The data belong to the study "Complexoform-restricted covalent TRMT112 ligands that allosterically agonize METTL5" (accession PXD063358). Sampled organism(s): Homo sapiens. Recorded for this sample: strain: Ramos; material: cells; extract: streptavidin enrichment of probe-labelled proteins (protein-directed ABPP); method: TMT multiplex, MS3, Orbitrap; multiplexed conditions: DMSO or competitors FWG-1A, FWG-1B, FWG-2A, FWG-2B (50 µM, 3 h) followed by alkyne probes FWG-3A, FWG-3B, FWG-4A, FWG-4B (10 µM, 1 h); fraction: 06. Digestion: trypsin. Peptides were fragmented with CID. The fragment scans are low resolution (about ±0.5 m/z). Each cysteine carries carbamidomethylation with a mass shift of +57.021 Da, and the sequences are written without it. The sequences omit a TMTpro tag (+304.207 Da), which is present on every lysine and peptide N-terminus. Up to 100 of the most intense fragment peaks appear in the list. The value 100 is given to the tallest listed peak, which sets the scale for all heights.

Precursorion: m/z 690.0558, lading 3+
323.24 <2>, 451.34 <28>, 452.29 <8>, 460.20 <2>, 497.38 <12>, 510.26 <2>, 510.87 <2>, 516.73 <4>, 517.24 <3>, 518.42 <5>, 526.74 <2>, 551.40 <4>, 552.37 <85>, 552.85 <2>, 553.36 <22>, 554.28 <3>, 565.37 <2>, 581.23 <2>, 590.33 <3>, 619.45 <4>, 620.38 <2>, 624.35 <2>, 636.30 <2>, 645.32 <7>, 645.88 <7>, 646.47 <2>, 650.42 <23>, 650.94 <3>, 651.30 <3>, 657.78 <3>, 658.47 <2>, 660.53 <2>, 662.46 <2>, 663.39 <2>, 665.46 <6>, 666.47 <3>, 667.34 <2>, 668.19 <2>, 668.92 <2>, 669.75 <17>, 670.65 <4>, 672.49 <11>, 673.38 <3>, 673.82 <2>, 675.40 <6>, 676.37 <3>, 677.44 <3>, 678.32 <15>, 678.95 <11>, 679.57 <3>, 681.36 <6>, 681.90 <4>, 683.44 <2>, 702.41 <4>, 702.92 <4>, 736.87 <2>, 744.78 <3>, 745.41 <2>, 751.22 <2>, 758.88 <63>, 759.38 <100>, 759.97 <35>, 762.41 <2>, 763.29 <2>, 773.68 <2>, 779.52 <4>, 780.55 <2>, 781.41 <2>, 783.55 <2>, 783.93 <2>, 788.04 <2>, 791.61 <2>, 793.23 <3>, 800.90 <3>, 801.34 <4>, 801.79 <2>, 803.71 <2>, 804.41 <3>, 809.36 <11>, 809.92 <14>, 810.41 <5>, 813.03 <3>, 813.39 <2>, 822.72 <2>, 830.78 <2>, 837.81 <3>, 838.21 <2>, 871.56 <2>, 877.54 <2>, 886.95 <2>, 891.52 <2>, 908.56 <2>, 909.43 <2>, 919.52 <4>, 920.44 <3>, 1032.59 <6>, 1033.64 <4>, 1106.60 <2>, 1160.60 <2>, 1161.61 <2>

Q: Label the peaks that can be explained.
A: 451.34 [y1], 452.29 [y1 iso1], 518.42 [b2], 552.37 [y2], 619.45 [b3], 620.38 [b3 iso1], 645.32 [b9²⁺], 665.46 [y3], 666.47 [y3 iso1], 672.49 [b4-H2O], 702.41 [b10²⁺], 759.38 [b11²⁺], 779.52 [y4], 780.55 [y4 iso1], 804.41 [b5], 809.92 [b12²⁺], 908.56 [y5], 919.52 [b6], 920.44 [b6 iso1], 1032.59 [b7], 1033.64 [b7 iso1]

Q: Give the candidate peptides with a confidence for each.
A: NVTANDLQENITK
Reliability: secure

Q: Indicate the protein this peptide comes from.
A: Rho GTPase-activating protein 19 (ARHGAP19, Q14CB8), residues 280 to 292.

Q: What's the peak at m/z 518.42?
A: The ion b2 gives the peak at m/z 518.42; it corresponds to the first 2 residues (NV), charge 1+.

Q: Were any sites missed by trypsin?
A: No, none.